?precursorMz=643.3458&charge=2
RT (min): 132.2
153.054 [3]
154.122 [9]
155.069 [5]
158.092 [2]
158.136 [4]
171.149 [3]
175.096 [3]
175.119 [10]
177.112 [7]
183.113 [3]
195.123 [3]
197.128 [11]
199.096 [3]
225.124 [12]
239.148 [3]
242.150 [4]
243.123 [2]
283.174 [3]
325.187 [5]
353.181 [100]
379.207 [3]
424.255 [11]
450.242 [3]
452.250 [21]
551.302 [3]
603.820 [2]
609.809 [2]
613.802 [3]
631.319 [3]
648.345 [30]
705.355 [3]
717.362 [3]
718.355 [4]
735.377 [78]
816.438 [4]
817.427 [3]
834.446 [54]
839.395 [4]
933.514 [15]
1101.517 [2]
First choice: [Gln->pyro-Glu]-QIQVVSPTAGFR
Conf.: 99%
Other contenders: nothing close
Molecular formula: C58H92N16O17
Precursor mass error: -4.3 ppm
Bonds covered: 8 of 11
Source protein: 4-hydroxy-4-methyl-2-oxoglutarate aldolase (CHLRE_13g578150v5, A0A2K3D0A3)
Location: 35-46
Organism: Chlamydomonas reinhardtii
Stretches of unproven order: Q1-I2, P7-T8, G10-F11
Fragment annotation: 158.09 y1-17, 175.12 y1, 197.13 a2, 225.12 b2, 242.15 internal IQ, 325.19 a3, 353.18 b3, 379.21 y3, 424.26 a4, 450.24 y4, 452.25 b4, 631.32 y6-17, 648.35 y6, 717.36 y7-18, 718.36 y7-17, 735.38 y7, 816.44 y8-18, 834.45 y8, 933.51 y9

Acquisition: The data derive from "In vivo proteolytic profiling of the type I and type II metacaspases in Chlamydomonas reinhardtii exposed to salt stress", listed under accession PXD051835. Sample origin: Chlamydomonas reinhardtii. Digestion: trypsin. MS instrument: Q Exactive HF | fragmentation: HCD.